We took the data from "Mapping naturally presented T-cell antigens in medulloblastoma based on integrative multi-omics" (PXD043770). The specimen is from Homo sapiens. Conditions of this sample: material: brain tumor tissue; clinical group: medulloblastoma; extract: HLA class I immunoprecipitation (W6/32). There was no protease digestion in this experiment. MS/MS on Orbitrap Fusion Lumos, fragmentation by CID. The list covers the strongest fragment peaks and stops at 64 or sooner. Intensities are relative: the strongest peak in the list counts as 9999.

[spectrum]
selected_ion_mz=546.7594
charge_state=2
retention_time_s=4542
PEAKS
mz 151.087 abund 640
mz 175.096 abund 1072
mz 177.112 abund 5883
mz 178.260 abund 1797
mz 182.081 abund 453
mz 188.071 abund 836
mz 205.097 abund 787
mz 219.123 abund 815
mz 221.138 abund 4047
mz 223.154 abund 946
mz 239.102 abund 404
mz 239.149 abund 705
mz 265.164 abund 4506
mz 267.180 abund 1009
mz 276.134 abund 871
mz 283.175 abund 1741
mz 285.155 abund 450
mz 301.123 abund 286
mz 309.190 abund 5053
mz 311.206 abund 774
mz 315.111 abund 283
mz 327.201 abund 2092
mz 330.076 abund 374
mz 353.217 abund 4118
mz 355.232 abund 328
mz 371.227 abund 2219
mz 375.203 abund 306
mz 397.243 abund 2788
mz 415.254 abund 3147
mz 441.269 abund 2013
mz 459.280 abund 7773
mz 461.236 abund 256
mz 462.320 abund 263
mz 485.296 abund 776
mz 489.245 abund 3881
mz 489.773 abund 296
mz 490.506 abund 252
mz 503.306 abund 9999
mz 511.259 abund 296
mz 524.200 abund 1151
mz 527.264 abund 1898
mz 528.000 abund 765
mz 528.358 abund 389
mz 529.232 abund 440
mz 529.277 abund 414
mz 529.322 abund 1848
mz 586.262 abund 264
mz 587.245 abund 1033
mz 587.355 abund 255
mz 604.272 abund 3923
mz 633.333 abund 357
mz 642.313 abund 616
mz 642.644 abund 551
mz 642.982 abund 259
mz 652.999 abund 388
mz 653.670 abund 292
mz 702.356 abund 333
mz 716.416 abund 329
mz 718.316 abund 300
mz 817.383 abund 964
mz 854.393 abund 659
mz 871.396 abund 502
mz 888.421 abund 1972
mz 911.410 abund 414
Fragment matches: y1 +W at 205.097 | y2 +A at 276.134 | y3 +V at 375.203 | y4 +N at 489.245 | y6 +NV at 702.356 | b6 at 604.272 | b7 +N at 718.316 | b8 +V at 817.383 | b9 +A at 888.421 | b6-H2O at 586.262 | b6-NH3 at 587.245 | b9-NH3 at 871.396
Matches:
1. GEGFNVNVAW [0.99]
PTMs: none
Elemental formula: C50H69N13O15
Calculated monoisotopic mass: 1091.5036 Da
Precursor mass error: +0.6 ppm
Protein match: Histone deacetylase 7 (HDAC7, Q8WUI4)
Order taken from the database: G1-F4, N5-V6